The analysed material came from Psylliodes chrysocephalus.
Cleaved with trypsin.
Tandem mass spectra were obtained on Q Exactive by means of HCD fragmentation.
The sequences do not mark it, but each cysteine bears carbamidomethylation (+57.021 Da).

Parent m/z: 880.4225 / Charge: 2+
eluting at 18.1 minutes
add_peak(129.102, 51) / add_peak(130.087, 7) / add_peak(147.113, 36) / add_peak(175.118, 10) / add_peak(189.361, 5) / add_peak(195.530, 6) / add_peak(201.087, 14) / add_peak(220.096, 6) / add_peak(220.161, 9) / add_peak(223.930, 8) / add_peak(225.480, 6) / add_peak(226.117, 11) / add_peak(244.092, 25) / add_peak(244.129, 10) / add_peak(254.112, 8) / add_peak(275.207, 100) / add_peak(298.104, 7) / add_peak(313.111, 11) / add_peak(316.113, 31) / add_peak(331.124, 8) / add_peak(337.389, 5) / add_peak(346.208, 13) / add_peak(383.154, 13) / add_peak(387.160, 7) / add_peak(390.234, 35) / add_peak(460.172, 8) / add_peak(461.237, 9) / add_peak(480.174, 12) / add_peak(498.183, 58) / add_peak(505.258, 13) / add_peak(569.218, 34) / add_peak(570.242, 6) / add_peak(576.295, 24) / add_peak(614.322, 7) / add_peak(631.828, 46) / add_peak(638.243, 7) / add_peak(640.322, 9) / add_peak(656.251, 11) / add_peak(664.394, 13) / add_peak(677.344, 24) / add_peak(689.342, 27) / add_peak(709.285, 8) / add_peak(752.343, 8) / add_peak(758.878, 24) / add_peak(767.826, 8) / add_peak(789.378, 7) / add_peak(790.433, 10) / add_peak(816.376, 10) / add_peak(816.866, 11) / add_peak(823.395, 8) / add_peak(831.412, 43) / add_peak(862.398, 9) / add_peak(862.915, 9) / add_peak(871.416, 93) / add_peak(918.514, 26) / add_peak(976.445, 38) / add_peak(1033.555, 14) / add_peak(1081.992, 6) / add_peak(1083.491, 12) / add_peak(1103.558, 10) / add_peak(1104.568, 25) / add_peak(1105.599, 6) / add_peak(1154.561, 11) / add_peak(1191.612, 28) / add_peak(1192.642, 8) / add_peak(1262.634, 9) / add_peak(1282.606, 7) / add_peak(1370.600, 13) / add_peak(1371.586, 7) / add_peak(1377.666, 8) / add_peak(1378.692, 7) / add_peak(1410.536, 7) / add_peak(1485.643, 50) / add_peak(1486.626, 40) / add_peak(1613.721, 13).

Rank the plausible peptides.
(-17.03)-QAAEDASADKLTADDKK 99%

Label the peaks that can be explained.
- 129.102: y1-H2O
- 130.087: y1-NH3
- 147.113: y1
- 201.087: int. AE
- 226.117: a3
- 244.129: int. DK
- 254.112: b3
- 275.207: y2
- 298.104: int. AED-H2O
- 316.113: int. AED
- 383.154: b4
- 390.234: y3
- 480.174: b5-H2O
- 498.183: b5
- 505.258: y4
- 569.218: b6
- 576.295: y5
- 631.828: y12^2+
- 638.243: b7-H2O
- 656.251: b7
- 677.344: y6
- 689.342: y13^2+
- 709.285: b8-H2O
- 789.378: y15^2+
- 790.433: y7
- 816.376: y16-NH3^2+
- 871.416: precursor-H2O^2+
- 918.514: y8
- 1033.555: y9
- 1083.491: b11
- 1104.568: y10
- 1191.612: y11
- 1262.634: y12
- 1370.600: b14
- 1377.666: y13
- 1485.643: b15
- 1613.721: b16